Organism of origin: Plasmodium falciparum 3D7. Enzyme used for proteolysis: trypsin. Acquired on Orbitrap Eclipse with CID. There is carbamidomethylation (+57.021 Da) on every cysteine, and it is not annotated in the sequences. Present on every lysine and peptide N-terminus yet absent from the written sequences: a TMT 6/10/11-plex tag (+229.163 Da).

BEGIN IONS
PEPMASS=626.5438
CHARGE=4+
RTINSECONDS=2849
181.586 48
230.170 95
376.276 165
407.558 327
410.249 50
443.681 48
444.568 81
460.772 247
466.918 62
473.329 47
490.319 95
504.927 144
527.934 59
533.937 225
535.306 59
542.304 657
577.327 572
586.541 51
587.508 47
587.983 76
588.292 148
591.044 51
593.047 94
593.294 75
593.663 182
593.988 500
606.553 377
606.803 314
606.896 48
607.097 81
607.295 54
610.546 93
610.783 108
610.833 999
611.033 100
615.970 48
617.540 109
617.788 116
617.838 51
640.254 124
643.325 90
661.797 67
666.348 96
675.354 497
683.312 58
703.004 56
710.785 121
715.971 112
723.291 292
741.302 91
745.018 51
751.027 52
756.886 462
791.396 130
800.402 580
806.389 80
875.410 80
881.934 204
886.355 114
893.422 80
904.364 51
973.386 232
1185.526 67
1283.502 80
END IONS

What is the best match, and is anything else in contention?
S(ph)NETYSYEHYTGTERK
Confidence: almost certain, 99%

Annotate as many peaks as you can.
610.83 = y8 2+ | 542.30 = y7 2+ | 800.40 = y11 2+ | 675.35 = y9 2+ | 756.89 = y10 2+ | 407.56 = y8 3+ | 723.29 = b4-H2O | 460.77 = y6 2+ | 973.39 = b6-H2O | 533.94 = y11 3+ | 881.93 = y12 2+ | 376.28 = y1 | 588.29 = y12 3+ | 504.93 = y10 3+ | 791.40 = y11-H2O 2+ | 640.25 = b3 | 710.79 = b9 2+ | 886.36 = b5-H2O | 666.35 = y9-H2O 2+ | 230.17 = cleaved tag | 741.30 = b4 | 643.33 = b4-H3PO4 | 893.42 = b6-H3PO4 | 1283.50 = b8 | 806.39 = b5-H3PO4 | 661.80 = b9-H3PO4 2+ | 1185.53 = b8-H3PO4 | 703.00 = y15 3+ | 904.36 = b5 | 410.25 = y5 2+

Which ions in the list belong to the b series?
b3, b4, b5, b8 and b9.

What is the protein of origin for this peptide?
DNA 3'-5' helicase (PF3D7_1429900, Q8ILG5), residues 1029 to 1044.

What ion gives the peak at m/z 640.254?
m/z 640.254 is due to b3, that is, the first 3 residues (SNE), charge 1+.

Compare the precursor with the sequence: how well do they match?
Against the calculated m/z of 626.5440, the error is -0.4 ppm.